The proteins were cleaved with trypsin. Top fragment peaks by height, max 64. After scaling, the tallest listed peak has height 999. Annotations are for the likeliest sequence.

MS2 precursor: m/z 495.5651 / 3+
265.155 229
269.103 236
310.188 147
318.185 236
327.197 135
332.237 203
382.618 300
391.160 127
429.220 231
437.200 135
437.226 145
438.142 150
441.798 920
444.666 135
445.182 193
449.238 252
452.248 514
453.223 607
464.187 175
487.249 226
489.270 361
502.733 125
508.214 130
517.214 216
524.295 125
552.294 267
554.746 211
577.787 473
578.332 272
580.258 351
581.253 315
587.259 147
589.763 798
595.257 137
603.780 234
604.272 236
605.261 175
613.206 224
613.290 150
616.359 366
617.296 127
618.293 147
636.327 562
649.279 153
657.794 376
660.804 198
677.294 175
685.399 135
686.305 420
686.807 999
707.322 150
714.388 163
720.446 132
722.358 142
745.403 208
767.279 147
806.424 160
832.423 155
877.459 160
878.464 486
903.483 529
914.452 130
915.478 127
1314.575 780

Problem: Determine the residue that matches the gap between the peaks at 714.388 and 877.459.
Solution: The separation is 163.071, consistent with tyrosine (Y) at residue mass 163.063.

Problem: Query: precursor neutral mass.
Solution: Neutral mass: 1483.673 Da; formula: (m/z − 1.00728) × 3.

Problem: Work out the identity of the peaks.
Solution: y2 +VF = 265.155; y4 +PS = 449.238; y6 +HK = 714.388; y7 +Y = 877.459; y9++ +NY = 577.787; y10 +C[Carbamidomethyl] = 1314.575; y10++ = 657.794; y11++ +G = 686.305; b4 = 445.182; y10-NH3++ = 649.279; y11-H2O++ = 677.294

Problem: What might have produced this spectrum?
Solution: LGC[Carbamidomethyl]NYYHKPSVF (prob. 99%)

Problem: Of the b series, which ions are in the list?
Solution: b4.

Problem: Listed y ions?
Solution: y2, y4, y6, y7, y9, y10 and y11.